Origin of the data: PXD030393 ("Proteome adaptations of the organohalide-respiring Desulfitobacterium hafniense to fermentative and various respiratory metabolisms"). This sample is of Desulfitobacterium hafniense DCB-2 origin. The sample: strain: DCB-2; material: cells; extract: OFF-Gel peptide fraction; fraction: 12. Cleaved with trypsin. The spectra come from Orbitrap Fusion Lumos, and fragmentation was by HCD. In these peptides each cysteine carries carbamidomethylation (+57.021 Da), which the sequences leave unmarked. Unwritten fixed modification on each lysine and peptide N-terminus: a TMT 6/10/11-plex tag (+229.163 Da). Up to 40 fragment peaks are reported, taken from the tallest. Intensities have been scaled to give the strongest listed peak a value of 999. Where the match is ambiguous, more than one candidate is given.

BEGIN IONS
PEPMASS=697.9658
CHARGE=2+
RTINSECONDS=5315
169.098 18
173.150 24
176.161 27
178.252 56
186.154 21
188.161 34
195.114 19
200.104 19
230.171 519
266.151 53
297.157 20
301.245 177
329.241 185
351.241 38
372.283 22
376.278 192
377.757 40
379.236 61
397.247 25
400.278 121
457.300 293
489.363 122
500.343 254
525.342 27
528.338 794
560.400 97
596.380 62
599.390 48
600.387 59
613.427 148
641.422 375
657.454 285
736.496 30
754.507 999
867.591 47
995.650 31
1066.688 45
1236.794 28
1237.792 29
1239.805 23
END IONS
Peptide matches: {"VAGAIPPALK": "99%"}
PTMs: only the fixed ones
Bond coverage: 9 of 9
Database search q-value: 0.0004
Observed mass: 1393.917 Da
Stretches of unproven order: none
Matched peaks: 169.098 = int. PA | 195.114 = int. PP | 200.104 = int. AGA | 230.171 = intact tag | 266.151 = int. PPA | 301.245 = a1 | 329.241 = b1 | 372.283 = a2 | 376.278 = y1 | 377.757 = y5 2+ | 379.236 = int. AIPP | 400.278 = b2 | 457.300 = b3 | 489.363 = y2 | 500.343 = a4 | 528.338 = b4 | 560.400 = y3 | 613.427 = a5 | 641.422 = b5 | 657.454 = y4 | 754.507 = y5 | 867.591 = y6 | 995.650 = y8 | 1066.688 = y9